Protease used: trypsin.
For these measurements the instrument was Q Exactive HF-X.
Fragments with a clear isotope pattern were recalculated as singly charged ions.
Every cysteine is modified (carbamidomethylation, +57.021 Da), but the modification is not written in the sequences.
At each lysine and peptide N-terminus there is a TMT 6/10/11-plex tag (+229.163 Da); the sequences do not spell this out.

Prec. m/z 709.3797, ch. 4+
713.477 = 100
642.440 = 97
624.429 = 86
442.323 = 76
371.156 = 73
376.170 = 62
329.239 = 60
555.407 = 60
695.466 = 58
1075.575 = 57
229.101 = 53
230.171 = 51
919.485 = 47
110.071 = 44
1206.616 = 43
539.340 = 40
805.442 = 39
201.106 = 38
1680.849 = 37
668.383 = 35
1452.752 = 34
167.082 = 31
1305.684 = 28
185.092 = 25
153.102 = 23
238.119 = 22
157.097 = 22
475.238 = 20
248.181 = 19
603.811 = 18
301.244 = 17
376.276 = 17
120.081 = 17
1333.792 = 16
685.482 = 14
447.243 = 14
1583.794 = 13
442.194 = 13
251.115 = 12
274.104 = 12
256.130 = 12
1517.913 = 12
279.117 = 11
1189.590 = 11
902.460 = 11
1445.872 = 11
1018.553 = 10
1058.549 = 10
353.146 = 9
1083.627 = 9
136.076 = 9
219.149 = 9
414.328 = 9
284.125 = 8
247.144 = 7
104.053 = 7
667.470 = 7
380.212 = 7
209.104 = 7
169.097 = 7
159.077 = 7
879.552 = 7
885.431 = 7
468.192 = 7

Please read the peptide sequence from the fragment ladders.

The precursor at m/z 709.3797 with charge 4+ has a neutral mass of 2833.490 Da.

From a start of water plus a proton (19.018), the y ions read from the C-terminal end:
y2 539.340: +520.322 = tentatively K(+229.16) + Y, order unknown
y3 668.383: +129.043 = E
y4 805.442: +137.059 = H
y5 919.485: +114.043 = N
y6 1018.553: +99.068 = V
y7 1075.575: +57.022 = G
y8 1206.616: +131.041 = M
y9 1305.684: +99.068 = V
y10 1452.752: +147.068 = F
y11 1583.794: +131.042 = M
y12 1680.849: +97.055 = P
From the final y ion to the full peptide (MH+): 1153.65 = an open gap

Start at 1.007 (a proton) and follow the b series from the N-terminus:
b1 329.239: +328.232 = V with the terminal +229.16
b2 442.323: +113.084 = L/I
b3 555.407: +113.084 = L/I
b4 642.440: +87.033 = S
b5 713.477: +71.037 = A
b(n) 1083.627: +370.150 = an open gap

Given the precursor mass, the b ion at 1083.627 and the y ion at 1680.849 break bonds that are 71.03 apart: A

Reading, N- to C-terminus: VLLSA(370.150 Da)APMFVMGVNHE(520.322 Da) (unresolved stretches are given as masses). Mass does not tell L from I, so L stands for either.

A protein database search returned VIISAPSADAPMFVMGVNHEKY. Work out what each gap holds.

The gap of 370.150 is PSAD, calculated 370.149.
The gap of 520.322 is K(+229.16)Y, calculated 520.321.
Calculated mass 2833.491 Da; observed 2833.490 Da.

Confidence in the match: very high
Annotated peaks:
713.477: b5
642.440: b4
624.429: b4-H2O
442.323: b2
371.156: int PSAD
376.170: int PMF
329.239: b1
555.407: b3
695.466: b5-H2O
1075.575: y7
229.101: int PM
230.171: tag ion
919.485: y5
110.071: immonium H
1206.616: y8
539.340: y2
805.442: y4
201.106: int PM-CO
1680.849: y12
668.383: y3
1452.752: y10
167.082: int PS-H2O
1305.684: y9
185.092: int PS
238.119: int SAP-H2O
157.097: int GV
475.238: int PMFV
603.811: y8++
301.244: a1
120.081: immonium F
685.482: a5
1583.794: y11
442.194: int PSADA
274.104: int SAD
256.130: int SAP
279.117: int MF
1189.590: y8-NH3
902.460: y5-NH3
1018.553: y6
1058.549: y7-NH3
1083.627: b9
136.076: immonium Y
219.149: int FV-CO
414.328: a2
284.125: int DAP
247.144: int FV
104.053: immonium M
169.097: int AP
159.077: int SA
879.552: b7-H2O